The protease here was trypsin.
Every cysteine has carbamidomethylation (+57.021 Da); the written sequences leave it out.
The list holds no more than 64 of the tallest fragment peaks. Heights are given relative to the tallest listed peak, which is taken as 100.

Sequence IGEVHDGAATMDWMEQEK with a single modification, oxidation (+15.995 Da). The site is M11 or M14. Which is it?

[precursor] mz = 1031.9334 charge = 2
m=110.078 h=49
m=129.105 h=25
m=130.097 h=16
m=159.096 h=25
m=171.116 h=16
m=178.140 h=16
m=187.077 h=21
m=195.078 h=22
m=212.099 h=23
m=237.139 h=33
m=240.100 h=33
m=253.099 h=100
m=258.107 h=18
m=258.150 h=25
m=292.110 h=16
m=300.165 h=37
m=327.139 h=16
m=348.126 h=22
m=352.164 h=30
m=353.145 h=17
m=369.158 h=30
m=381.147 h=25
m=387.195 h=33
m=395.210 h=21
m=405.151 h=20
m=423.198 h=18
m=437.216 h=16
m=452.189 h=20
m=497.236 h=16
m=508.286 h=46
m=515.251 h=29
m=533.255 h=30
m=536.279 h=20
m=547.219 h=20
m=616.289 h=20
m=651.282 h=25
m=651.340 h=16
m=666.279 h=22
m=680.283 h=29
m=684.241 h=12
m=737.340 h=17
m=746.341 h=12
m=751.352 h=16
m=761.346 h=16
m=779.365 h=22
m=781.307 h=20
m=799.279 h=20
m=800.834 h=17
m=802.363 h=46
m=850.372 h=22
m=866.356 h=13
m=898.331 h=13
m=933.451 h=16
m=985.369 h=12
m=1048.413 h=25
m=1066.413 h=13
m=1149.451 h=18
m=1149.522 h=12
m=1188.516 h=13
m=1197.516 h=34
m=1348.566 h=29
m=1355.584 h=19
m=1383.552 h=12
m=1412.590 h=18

M14 is the site: IGEVHDGAATMDWM(ox)EQEK. The ions y(5) at 680.283, y(6) at 866.356 and b(12) at 1197.516 fit M14 and not M11.

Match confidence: 0.98
Peak assignments: 129.105 is y(1)-H2O | 171.116 is b(2) | 258.150 is y(2)-H2O | 300.165 is b(3) | 348.126 is int TMD | 352.164 is int VHD | 381.147 is int HDGA | 387.195 is y(3)-NH3 | 423.198 is int GEVH | 508.286 is a(5) | 515.251 is y(4)-H2O | 533.255 is y(4) | 536.279 is b(5) | 616.289 is y(5)-CH4SO | 680.283 is y(5) | 761.346 is b(8)-H2O | 779.365 is b(8) | 802.363 is y(6)-CH4SO | 850.372 is b(9) | 866.356 is y(6) | 933.451 is b(10)-H2O | 1197.516 is b(12) | 1348.566 is y(12)-CH4SO | 1355.584 is y(11) | 1383.552 is b(13) | 1412.590 is y(12)